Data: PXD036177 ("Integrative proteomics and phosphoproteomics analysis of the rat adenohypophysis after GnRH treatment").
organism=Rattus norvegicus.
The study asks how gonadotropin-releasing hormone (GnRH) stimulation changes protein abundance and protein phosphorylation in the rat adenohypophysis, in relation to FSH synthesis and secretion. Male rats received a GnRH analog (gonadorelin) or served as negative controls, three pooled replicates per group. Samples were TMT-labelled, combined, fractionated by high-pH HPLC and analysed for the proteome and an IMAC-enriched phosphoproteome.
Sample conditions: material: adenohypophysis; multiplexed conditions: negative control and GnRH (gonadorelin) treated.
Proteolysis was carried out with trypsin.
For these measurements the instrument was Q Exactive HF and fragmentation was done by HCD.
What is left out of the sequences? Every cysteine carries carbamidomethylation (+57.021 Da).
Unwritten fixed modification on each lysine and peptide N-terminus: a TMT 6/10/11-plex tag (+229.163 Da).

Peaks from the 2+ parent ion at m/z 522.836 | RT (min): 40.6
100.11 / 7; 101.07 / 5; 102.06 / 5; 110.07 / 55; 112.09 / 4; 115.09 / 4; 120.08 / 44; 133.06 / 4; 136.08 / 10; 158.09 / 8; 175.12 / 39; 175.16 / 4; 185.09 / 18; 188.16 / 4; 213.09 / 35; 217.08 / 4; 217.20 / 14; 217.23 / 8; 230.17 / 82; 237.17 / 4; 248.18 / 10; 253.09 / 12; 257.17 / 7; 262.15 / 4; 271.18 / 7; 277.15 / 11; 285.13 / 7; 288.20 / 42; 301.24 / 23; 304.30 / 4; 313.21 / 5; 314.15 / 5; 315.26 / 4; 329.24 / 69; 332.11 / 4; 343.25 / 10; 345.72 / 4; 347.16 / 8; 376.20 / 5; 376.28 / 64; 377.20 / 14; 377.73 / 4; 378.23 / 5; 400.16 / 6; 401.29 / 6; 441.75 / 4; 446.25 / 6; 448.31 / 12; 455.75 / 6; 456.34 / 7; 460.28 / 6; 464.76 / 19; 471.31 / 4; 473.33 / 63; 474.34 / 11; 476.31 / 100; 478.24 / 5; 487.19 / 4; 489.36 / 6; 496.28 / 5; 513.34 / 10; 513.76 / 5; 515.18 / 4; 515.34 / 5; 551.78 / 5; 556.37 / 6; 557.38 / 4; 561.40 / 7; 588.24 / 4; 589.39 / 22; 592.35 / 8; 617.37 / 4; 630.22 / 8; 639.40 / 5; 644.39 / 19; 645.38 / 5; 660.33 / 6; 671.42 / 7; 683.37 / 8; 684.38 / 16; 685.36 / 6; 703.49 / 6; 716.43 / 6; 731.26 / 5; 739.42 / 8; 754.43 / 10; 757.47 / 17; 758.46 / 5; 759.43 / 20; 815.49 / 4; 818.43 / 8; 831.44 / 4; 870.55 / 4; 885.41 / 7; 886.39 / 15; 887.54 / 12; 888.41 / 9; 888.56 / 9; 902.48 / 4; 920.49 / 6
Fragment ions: {"y1 +R": 175.12, "y2 +L": 288.20, "y3 +L": 401.29, "y5 +SE": 617.37, "y6 +V": 716.43, "b1 +V": 329.24, "b3 +VS": 515.34, "b4 +E": 644.39, "b5 +L": 757.47, "b6 +L": 870.55, "y1-NH3": 158.09, "y2-NH3": 271.18, "a1": 301.24, "E immonium": 102.06, "R-NH3 immonium": 112.09, "tag ion": 230.17}
Shortlist:
1) VVSELLR (prob. 98%)
Modifications: only the fixed ones
Formula: C44[13C]4H86N11[15N]O13
Backbone bonds with an ion: 6 of 6
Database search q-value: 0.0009
Protein match: Dihydroxyacetone phosphate acyltransferase (Gnpat, Q9ES71)
Location: 195-201
Protein's organism: Rattus norvegicus